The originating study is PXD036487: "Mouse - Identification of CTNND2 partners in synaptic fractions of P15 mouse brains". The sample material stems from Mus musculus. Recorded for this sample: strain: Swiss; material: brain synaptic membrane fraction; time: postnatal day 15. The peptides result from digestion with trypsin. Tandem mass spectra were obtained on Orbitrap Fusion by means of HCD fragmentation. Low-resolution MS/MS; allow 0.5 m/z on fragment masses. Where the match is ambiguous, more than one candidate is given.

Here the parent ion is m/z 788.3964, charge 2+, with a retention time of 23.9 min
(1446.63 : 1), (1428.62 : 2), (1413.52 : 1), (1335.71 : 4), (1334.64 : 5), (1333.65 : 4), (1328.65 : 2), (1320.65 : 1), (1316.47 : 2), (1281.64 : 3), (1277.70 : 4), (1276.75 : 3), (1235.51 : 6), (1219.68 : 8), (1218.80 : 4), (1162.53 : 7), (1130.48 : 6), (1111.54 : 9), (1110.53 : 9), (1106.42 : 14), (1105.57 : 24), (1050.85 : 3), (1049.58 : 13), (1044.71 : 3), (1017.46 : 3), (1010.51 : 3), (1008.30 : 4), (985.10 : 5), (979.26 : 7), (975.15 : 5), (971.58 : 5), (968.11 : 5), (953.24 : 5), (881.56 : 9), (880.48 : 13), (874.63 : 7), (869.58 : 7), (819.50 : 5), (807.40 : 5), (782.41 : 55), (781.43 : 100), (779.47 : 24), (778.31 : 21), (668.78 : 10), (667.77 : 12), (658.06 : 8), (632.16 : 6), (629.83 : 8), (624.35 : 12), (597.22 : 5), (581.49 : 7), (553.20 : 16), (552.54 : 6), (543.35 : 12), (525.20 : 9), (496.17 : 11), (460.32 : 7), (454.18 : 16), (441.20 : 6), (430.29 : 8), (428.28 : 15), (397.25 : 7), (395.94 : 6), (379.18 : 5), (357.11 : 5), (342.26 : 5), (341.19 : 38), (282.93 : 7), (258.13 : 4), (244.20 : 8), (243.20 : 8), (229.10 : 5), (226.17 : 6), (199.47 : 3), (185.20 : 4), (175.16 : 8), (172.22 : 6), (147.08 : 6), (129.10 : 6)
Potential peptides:
- GNAGGGGPQVPQQSPPK (99%)
Monoisotopic mass: 1574.7801 Da
Matched intensity: 59%
Cleavages seen: 12 of 16
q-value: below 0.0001
Protein: Protein FAM53C (Fam53c, Q8BXQ8)
Species: Mus musculus
Stretches of unproven order: G1-N2, P8-Q9, P11-Q13
Fragment matches:
147.08: y1
244.20: y2
341.19: y3
428.28: y4
781.43: y7
880.48: y8
1105.57: y10
553.20: y10++
1162.53: y11
1219.68: y12
1276.75: y13
1333.65: y14
667.77: y14++
172.22: b2
243.20: b3
357.11: b5
1235.51: b14
129.10: y1-H2O
397.25: b6-NH3
454.18: b7-NH3
778.31: b10-NH3
1130.48: b13-H2O
779.47: precursor-H2O++
782.41: y7 iso1
881.56: y8 iso1
1106.42: y10 iso1